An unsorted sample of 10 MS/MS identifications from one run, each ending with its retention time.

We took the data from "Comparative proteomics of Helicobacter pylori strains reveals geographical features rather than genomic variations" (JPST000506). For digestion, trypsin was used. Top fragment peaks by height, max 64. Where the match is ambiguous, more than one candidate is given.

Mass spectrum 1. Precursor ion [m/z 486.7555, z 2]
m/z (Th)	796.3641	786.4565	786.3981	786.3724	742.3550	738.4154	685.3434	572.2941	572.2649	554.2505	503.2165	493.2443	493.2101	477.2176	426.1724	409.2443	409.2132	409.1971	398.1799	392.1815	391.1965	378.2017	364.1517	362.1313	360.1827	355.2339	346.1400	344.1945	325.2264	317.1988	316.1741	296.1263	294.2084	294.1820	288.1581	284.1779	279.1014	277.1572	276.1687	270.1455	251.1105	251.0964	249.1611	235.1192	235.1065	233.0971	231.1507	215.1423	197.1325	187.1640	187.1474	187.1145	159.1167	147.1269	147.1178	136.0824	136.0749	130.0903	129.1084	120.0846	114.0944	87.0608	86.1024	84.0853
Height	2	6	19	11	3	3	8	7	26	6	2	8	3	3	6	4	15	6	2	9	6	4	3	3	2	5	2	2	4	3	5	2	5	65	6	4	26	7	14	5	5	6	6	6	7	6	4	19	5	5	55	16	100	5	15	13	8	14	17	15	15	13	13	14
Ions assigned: [(147.1178, "y(1)+"), (294.1820, "y(2)+"), (409.2132, "y(3)+"), (572.2649, "y(4)+"), (685.3434, "y(5)+"), (786.3981, "y(6)+"), (187.1145, "b(2)+"), (288.1581, "b(3)+"), (130.0903, "y(1)-NH3+"), (276.1687, "y(2)-H2O+"), (277.1572, "y(2)-NH3+"), (391.1965, "y(3)-H2O+"), (392.1815, "y(3)-NH3+"), (554.2505, "y(4)-H2O+"), (270.1455, "b(3)-H2O+"), (159.1167, "a(2)+"), (187.1474, "int TL-CO"), (197.1325, "int TL-H2O"), (215.1423, "int TL"), (279.1014, "int YD"), (378.2017, "int TLY"), (426.1724, "int YDF"), (136.0749, "imm Y")]
Suggested sequence: SVTLYDFK - confident
Elution time: 40.2 minutes

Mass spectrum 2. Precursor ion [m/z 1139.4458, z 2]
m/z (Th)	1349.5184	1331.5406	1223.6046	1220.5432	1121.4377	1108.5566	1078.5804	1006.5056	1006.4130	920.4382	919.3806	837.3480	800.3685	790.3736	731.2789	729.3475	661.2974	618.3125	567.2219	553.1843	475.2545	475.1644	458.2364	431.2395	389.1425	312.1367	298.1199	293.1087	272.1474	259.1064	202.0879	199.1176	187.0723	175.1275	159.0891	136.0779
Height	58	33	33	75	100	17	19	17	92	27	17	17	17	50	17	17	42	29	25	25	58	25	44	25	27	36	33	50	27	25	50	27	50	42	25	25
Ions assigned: [(475.2545, "y(3)+"), (661.2974, "y(5)+"), (790.3736, "y(6)+"), (919.3806, "y(7)+"), (1006.4130, "y(8)+"), (1121.4377, "y(9)+"), (1220.5432, "y(10)+"), (1349.5184, "y(11)+"), (187.0723, "b(2)+"), (475.1644, "b(5)+"), (1331.5406, "y(11)-H2O+"), (293.1087, "int YE"), (136.0779, "imm Y"), (159.0891, "imm W")]
Suggested sequence: DASNSQYYEVDSEEGEWNR - confident
Elution time: 48.1 minutes

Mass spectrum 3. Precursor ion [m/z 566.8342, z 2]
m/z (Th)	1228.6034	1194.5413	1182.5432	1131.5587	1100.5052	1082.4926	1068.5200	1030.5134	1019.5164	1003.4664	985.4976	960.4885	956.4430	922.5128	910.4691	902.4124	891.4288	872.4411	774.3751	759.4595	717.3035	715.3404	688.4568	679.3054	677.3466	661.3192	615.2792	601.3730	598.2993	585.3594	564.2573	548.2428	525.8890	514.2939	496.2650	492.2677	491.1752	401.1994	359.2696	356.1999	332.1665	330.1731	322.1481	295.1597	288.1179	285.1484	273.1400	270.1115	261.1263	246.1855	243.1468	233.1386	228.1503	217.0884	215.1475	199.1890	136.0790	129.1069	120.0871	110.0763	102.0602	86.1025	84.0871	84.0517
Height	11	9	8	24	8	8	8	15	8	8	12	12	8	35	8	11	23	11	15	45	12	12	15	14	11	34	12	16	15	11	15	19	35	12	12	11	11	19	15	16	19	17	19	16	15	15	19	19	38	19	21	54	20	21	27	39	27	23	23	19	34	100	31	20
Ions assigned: [(246.1855, "y(2)+"), (359.2696, "y(3)+"), (601.3730, "y(5)+"), (759.4595, "y(7)+"), (922.5128, "y(8)+"), (661.3192, "b(6)+"), (774.3751, "b(7)+"), (356.1999, "b(3)-H2O+")]
Suggested sequence: IPYASELLVK - confident
Elution time: 71.9 minutes

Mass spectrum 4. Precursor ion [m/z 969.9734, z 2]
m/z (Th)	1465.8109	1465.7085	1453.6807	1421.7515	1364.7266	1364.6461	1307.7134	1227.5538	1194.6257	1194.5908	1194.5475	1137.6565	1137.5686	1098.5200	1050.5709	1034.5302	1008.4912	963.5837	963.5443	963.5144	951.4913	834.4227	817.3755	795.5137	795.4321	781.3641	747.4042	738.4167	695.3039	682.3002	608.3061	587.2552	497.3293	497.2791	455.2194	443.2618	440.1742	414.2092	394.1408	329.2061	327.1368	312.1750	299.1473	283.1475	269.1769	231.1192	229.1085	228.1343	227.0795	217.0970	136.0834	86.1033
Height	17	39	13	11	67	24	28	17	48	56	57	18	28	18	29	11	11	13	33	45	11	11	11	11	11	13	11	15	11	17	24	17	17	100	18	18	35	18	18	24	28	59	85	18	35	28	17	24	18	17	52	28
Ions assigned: [(329.2061, "y(3)+"), (497.2791, "y(5)+"), (738.4167, "y(7)+"), (795.4321, "y(8)+"), (963.5443, "y(10)+"), (1050.5709, "y(11)+"), (1137.5686, "y(12)+"), (1194.6257, "y(13)+"), (1307.7134, "y(14)+"), (1364.7266, "y(15)+"), (1465.8109, "y(16)+"), (327.1368, "b(2)+"), (312.1750, "y(3)-NH3+"), (608.3061, "y(6)-NH3+"), (299.1473, "a(2)+"), (228.1343, "int GIG")]
Suggested sequence: YYFTGIGSSPAGLQPAPGR - confident
Elution time: 91.6 minutes

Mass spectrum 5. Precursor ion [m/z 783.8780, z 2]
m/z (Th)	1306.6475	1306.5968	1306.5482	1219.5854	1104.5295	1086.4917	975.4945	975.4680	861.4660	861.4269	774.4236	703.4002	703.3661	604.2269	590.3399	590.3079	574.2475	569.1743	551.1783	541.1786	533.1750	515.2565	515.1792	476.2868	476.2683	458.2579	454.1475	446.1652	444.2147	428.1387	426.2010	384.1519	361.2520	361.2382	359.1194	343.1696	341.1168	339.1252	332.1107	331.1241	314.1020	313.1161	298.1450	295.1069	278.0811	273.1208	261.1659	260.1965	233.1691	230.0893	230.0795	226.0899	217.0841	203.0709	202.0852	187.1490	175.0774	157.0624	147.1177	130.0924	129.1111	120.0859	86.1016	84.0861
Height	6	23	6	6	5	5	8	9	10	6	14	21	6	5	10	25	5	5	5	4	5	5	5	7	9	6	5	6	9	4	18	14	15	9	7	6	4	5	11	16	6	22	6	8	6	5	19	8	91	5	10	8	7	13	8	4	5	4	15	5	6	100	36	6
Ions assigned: [(147.1177, "y(1)+"), (260.1965, "y(2)+"), (361.2382, "y(3)+"), (476.2683, "y(4)+"), (590.3079, "y(5)+"), (703.4002, "y(6)+"), (774.4236, "y(7)+"), (861.4660, "y(8)+"), (975.4945, "y(9)+"), (1104.5295, "y(10)+"), (1219.5854, "y(11)+"), (1306.5968, "y(12)+"), (261.1659, "b(2)+"), (458.2579, "y(4)-H2O+"), (574.2475, "b(5)-H2O+"), (233.1691, "a(2)+"), (273.1208, "int NSA"), (313.1161, "int ENS-H2O"), (331.1241, "int ENS"), (332.1107, "int SDE"), (359.1194, "int DEN")]
Suggested sequence: FLSDENSAINDTLK - confident
Elution time: 38.3 minutes

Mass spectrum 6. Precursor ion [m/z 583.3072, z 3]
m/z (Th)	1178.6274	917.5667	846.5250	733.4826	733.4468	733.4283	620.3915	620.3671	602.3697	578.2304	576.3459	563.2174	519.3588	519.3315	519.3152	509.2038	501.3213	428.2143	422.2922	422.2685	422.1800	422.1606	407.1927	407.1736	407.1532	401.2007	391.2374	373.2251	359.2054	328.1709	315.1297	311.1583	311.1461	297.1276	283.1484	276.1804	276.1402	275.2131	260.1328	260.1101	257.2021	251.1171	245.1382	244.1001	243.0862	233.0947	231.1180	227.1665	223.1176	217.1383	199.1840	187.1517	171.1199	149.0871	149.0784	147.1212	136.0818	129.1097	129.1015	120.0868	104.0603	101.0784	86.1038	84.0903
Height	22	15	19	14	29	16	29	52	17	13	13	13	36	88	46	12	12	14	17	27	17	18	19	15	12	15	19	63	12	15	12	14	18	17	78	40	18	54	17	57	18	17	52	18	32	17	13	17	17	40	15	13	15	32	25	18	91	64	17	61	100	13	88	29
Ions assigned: [(275.2131, "y(2)+"), (422.2685, "y(3)+"), (519.3315, "y(4)+"), (620.3671, "y(5)+"), (733.4468, "y(6)+"), (846.5250, "y(7)+"), (917.5667, "y(8)+"), (1178.6274, "y(11)+"), (260.1101, "b(2)+"), (407.1736, "b(3)+"), (129.1015, "y(1)-H2O+"), (602.3697, "y(5)-H2O+"), (243.0862, "b(2)-NH3+")]
Suggested sequence: MQFYSSSALITPFKK - confident
Elution time: 106.5 minutes

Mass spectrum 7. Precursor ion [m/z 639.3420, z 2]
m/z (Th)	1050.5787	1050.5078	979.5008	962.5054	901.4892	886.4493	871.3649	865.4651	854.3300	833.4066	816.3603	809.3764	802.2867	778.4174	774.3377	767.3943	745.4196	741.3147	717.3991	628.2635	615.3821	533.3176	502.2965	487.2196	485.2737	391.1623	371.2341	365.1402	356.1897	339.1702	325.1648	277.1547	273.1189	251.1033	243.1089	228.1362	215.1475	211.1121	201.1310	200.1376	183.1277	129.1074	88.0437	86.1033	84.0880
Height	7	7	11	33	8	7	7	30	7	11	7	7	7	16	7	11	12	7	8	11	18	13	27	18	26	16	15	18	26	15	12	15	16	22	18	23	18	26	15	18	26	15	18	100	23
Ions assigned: [(502.2965, "y(4)+"), (615.3821, "y(5)+"), (778.4174, "y(6)+"), (865.4651, "y(7)+"), (979.5008, "y(8)+"), (1050.5787, "y(9)+"), (228.1362, "b(2)+"), (371.2341, "y(3)-NH3+"), (485.2737, "y(4)-NH3+"), (962.5054, "y(8)-NH3+"), (211.1121, "b(2)-NH3+"), (200.1376, "a(2)+"), (273.1189, "int ANS"), (356.1897, "int LNQ"), (365.1402, "int NSY")]
Suggested sequence: INANSYLNQLK - confident
Elution time: 44.5 minutes

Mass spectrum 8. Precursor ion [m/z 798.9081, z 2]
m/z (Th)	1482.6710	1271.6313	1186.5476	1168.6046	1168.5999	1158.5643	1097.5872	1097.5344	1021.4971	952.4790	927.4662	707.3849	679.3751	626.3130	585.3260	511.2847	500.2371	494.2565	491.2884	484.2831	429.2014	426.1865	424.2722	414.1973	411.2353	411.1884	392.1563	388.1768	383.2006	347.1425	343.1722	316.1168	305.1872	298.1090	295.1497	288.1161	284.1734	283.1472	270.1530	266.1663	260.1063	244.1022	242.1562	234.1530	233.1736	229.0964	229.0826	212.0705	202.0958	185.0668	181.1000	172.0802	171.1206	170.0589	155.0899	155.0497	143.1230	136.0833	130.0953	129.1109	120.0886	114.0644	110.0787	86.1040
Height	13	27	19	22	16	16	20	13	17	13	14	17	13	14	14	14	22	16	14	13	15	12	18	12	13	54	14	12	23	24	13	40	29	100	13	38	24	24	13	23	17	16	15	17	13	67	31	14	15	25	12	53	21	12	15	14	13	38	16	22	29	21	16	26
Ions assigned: [(284.1734, "y(2)+"), (484.2831, "y(4)+"), (585.3260, "y(5)+"), (927.4662, "y(8)+"), (1097.5872, "y(10)+"), (1168.6046, "y(11)+"), (229.0826, "b(2)+"), (316.1168, "b(3)+"), (429.2014, "b(4)+"), (500.2371, "b(5)+"), (298.1090, "b(3)-H2O+"), (411.1884, "b(4)-H2O+"), (288.1161, "a(3)+"), (414.1973, "int GIDQ")]
Suggested sequence: [Acetyl]-ADSLAGIDQVTSLHK - confident
Elution time: 94.9 minutes

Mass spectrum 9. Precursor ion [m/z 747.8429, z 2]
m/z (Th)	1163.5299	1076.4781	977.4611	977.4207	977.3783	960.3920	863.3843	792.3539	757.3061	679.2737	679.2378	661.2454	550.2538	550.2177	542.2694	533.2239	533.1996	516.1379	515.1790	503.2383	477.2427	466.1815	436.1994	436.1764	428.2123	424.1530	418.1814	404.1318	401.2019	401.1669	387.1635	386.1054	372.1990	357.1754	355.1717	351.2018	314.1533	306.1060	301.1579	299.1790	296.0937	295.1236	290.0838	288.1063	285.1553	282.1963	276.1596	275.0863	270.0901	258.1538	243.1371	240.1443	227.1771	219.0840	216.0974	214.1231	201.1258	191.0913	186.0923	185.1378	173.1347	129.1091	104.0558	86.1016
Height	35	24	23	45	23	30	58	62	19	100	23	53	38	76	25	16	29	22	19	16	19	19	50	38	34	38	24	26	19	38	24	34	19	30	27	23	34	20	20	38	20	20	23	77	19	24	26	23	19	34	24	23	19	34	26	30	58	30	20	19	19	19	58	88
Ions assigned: [(276.1596, "y(2)+"), (436.1764, "y(3)+"), (550.2177, "y(4)+"), (679.2737, "y(5)+"), (792.3539, "y(6)+"), (863.3843, "y(7)+"), (977.4207, "y(8)+"), (1076.4781, "y(9)+"), (1163.5299, "y(10)+"), (201.1258, "b(2)+"), (258.1538, "y(2)-H2O+"), (418.1814, "y(3)-H2O+"), (533.1996, "y(4)-NH3+"), (661.2454, "y(5)-H2O+"), (960.3920, "y(8)-NH3+"), (314.1533, "b(3)-H2O+"), (401.1669, "b(4)-H2O+"), (173.1347, "a(2)+"), (285.1553, "int VNA"), (306.1060, "int SMS"), (357.1754, "int LEN"), (428.2123, "int NALE")]
Suggested sequence: LSMSVNALENC[Carbamidomethyl]EK - confident
Elution time: 38.0 minutes

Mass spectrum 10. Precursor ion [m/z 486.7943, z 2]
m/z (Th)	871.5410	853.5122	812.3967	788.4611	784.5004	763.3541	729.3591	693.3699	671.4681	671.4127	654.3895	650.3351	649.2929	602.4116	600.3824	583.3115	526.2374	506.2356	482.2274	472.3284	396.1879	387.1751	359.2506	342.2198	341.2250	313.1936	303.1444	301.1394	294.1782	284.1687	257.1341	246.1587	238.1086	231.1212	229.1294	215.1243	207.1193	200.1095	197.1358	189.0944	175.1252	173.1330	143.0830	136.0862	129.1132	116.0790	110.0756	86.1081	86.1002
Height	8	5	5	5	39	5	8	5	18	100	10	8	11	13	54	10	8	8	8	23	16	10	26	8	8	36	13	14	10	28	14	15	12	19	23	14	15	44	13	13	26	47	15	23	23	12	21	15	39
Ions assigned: [(175.1252, "y(1)+"), (246.1587, "y(2)+"), (359.2506, "y(3)+"), (472.3284, "y(4)+"), (600.3824, "y(5)+"), (671.4127, "y(6)+"), (784.5004, "y(7)+"), (871.5410, "y(8)+"), (189.0944, "b(2)+"), (229.1294, "y(2)-NH3+"), (342.2198, "y(3)-NH3+"), (654.3895, "y(6)-NH3+"), (853.5122, "y(8)-H2O+"), (284.1687, "b(3)-H2O+"), (313.1936, "int LAQ"), (129.1132, "imm R")]
Suggested sequence: TSLAQIIAR - confident
Elution time: 42.6 minutes